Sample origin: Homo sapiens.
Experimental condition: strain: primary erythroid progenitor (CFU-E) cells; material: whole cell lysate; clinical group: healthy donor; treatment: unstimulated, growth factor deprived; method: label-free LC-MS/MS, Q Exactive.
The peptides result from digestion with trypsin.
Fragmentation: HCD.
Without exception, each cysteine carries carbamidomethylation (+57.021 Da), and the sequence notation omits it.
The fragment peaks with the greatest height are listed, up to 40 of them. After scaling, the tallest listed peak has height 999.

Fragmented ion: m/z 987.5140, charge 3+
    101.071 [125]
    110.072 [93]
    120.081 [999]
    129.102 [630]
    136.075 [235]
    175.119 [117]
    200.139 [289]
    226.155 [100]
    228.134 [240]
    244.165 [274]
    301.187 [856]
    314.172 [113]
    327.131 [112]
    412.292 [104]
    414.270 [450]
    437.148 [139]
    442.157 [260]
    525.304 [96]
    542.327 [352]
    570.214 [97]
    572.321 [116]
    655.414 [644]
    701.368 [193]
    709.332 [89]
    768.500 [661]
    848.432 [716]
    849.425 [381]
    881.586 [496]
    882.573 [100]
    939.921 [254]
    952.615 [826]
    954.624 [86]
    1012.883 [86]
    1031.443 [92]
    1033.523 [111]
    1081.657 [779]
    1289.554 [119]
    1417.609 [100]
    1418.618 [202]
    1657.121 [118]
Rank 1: KLGLCEFPDNDQFSNLEALLIQIGPK selected as M+1
Probability: 65%
Close rivals: KLGLCEFPDN[Deamidated]DQFSNLEALLIQIGPK (confidence 10%); KLGLCEFPDNDQ[Deamidated]FSNLEALLIQIGPK (confidence 10%)
Organism: Homo sapiens | Neutral mass: 2959.520 Da (M+1 peak)
Peak labels for the leading candidate:
101.071,Imm-Q
120.081,Imm-F
129.102,y1-18
200.139,internal-NL-28
226.155,y2-18
228.134,internal-NL
244.165,y2
301.187,y3
314.172,internal-LEA
327.131,internal-PDN
412.292,b4
414.270,y4
437.148,internal-CEF
442.157,internal-PDND
525.304,y5-17
542.327,y5
570.214,internal-PDNDQ
572.321,b5
655.414,y6
701.368,b6
709.332,b12^2
768.500,y7
848.432,b7
881.586,y8
952.615,y9
1081.657,y10